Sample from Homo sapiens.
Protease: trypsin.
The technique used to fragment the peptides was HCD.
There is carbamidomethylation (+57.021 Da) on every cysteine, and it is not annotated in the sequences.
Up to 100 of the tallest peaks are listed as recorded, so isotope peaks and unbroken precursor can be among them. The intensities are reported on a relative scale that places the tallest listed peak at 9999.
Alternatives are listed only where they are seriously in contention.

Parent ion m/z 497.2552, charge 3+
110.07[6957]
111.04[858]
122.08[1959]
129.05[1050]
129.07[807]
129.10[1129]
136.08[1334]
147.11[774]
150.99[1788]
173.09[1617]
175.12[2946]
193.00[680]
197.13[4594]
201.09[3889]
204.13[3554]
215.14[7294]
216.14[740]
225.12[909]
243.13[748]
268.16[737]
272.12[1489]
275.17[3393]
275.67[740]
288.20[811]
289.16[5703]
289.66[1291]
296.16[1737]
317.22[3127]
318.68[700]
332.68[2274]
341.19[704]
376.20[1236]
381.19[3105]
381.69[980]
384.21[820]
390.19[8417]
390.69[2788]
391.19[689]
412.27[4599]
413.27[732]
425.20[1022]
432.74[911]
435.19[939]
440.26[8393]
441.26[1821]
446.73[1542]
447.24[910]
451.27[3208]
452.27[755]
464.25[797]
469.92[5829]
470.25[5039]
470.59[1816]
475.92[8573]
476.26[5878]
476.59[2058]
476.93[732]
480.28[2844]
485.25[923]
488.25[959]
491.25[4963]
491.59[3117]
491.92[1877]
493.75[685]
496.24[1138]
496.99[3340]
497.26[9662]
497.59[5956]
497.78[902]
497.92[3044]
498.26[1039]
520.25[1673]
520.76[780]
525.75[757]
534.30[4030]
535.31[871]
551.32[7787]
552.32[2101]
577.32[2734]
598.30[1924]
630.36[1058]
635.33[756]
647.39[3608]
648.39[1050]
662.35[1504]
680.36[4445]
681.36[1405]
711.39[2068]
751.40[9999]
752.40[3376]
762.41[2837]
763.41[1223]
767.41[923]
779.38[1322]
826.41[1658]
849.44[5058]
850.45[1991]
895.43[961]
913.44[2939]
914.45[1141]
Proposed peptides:
- RPSVHSDLM[Oxidation]YIR - secure, 99%
Modified residues: oxidation on M9
Precursor mass error: -4.7 ppm
Explained intensity: 58%
Cleavages seen: 9 of 11
Taxon: Homo sapiens
Annotated peaks:
110.07 imm. H
136.08 imm. Y
175.12 y(1)
288.20 y(2)
289.16 b(5)^2
289.66 b(5)^2 M+1
332.68 b(6)^2
341.19 b(3)
381.19 b(7)-H2O^2
381.69 b(7)-H2O^2 M+1
390.19 b(7)^2
390.69 b(7)^2 M+1
391.19 b(7)^2 M+2
412.27 a(4)
413.27 a(4) M+1
440.26 b(4)
441.26 b(4) M+1
446.73 b(8)^2
447.24 b(8)^2 M+1
451.27 y(3)
452.27 y(3) M+1
475.92 prec-CH4SO^3
476.26 prec-CH4SO^3 M+1
476.59 prec-CH4SO^3 M+2
476.93 prec-CH4SO^3 M+3
491.25 prec-H2O^3
491.59 prec-H2O^3 M+1
491.92 prec-H2O^3 M+2
493.75 y(8)-CH4SO^2
497.26 prec^3
497.59 prec^3 M+1
497.92 prec^3 M+2
520.25 b(9)^2
520.76 b(9)^2 M+1
525.75 y(8)^2
534.30 y(4)-CH4SO
535.31 y(4)-CH4SO M+1
577.32 b(5)
598.30 y(4)
647.39 y(5)-CH4SO
648.39 y(5)-CH4SO M+1
711.39 y(5)
762.41 y(6)-CH4SO
763.41 y(6)-CH4SO M+1
779.38 b(7)
826.41 y(6)
849.44 y(7)-CH4SO
850.45 y(7)-CH4SO M+1
895.43 y(7)-H2O
913.44 y(7)
914.45 y(7) M+1